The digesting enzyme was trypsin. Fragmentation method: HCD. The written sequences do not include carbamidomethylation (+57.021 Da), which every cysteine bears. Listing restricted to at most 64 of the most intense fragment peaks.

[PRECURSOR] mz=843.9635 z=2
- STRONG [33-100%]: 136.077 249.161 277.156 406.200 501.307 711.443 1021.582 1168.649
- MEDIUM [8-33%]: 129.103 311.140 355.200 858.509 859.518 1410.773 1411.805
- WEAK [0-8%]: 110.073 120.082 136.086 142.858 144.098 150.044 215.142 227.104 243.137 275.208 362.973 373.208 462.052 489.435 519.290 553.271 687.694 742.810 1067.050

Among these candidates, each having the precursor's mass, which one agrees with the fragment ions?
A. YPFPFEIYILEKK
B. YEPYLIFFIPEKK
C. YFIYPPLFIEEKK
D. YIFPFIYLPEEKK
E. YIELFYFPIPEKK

Final answer: E, YIELFYFPIPEKK.

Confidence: 99%
Identified fragments: 120.082 imm. F, 129.103 y1-H2O, 136.077 imm. Y, 215.142 internal IE-CO, 227.104 internal PE, 243.137 internal IE, 249.161 a2, 275.208 y2, 277.156 b2, 311.140 internal FY, 355.200 internal PEK, 406.200 b3, 501.307 y4, 519.290 b4, 553.271 internal ELFY, 711.443 y6, 858.509 y7, 859.518 y7 13C, 1021.582 y8, 1168.649 y9, 1410.773 y11